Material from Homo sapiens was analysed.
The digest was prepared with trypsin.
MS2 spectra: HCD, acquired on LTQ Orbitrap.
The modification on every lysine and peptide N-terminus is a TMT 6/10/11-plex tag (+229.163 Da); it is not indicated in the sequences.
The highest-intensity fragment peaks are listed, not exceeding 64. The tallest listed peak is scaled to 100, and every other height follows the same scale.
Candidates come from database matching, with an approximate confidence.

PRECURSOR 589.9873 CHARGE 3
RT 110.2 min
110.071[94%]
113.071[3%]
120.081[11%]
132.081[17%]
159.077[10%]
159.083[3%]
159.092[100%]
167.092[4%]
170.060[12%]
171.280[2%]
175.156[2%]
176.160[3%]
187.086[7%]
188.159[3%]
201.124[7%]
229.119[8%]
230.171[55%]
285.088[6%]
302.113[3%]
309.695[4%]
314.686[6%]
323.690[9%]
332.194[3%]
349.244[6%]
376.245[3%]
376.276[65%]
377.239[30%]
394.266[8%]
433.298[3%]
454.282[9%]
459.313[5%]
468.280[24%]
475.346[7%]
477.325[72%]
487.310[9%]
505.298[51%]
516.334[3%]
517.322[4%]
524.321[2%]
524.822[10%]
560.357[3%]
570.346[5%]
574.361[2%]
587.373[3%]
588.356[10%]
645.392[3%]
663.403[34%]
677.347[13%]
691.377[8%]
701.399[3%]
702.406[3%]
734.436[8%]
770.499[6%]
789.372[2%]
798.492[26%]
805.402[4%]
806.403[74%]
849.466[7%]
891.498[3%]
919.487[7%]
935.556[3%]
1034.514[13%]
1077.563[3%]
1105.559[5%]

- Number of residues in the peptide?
  Residues: 10.

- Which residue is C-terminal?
  K (lysine).

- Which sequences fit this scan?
  FQWDLN(+0.98)AWTK
Certainty: very strong
Other contenders: none

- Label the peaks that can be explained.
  {"376.28": "y1", "477.33": "y2", "663.40": "y3", "734.44": "y4", "849.47": "y5", "377.24": "b1", "505.30": "b2", "691.38": "b3", "806.40": "b4", "919.49": "b5", "1034.51": "b6", "1105.56": "b7", "459.31": "y2-H2O", "645.39": "y3-H2O", "323.69": "y3-NH3++", "789.37": "b4-NH3", "349.24": "a1", "891.50": "a5", "1077.56": "a7", "201.12": "int DL-CO", "229.12": "int DL", "302.11": "int WD", "120.08": "immonium F", "159.09": "immonium W", "230.17": "cleaved tag"}

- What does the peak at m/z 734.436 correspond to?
  m/z 734.436 is due to y4, that is, the last 4 residues (AWTK), charge 1+.

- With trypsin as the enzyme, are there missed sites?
  Count: 0.

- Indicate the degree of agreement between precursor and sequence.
  +0.2 ppm, based on a calculated m/z of 589.9872.

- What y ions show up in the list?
  y1, y2, y3, y4 and y5.